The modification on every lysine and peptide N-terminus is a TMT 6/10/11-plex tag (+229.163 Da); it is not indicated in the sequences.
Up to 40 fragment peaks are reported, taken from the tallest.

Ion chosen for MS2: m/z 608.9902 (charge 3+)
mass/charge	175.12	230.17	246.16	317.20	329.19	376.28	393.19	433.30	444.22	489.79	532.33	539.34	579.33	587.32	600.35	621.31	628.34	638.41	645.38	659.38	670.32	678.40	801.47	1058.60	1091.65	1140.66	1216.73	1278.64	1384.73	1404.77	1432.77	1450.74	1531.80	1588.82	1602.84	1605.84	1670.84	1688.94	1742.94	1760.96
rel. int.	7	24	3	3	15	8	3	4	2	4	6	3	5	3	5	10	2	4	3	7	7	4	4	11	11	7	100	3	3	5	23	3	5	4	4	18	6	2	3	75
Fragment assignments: 175.12 [y1 +R], 246.16 [y2 +A], 393.19 [y3 +M[+15.9949]], 621.31 [b3 +FED], 489.79 [b4^2+ +K], 1091.65 [b5 +L], 659.38 [b7^2+ +PE], 1432.77 [b8 +D], 329.19 [y3-64], 444.22 [y4-64], 670.32 [y6-64], 1140.66 [y8-64], 1384.73 [y10-64], 1404.77 [a8], 230.17 [cleaved tag]
Suggested sequence: FEDKLPEDM[+15.9949]AR (secure)
PTMs: oxidation on M9; Calculated mass: 1823.9493 Da; Share of listed intensity explained: 32%; Backbone bonds with an ion: 7 of 10; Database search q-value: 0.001; From protein: Serine/threonine-protein kinase MRCK beta (CDC42BPB, A0A8C0S663); Neutral mass: 1823.949 Da; Order not fixed by the main ion series: F1-D3, P6-E7

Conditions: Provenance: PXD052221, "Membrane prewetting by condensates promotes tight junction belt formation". Taxon: Canis lupus familiaris. The sample: strain: MDCK-II. Protease: trypsin. The mass spectrometer was Orbitrap Fusion Lumos.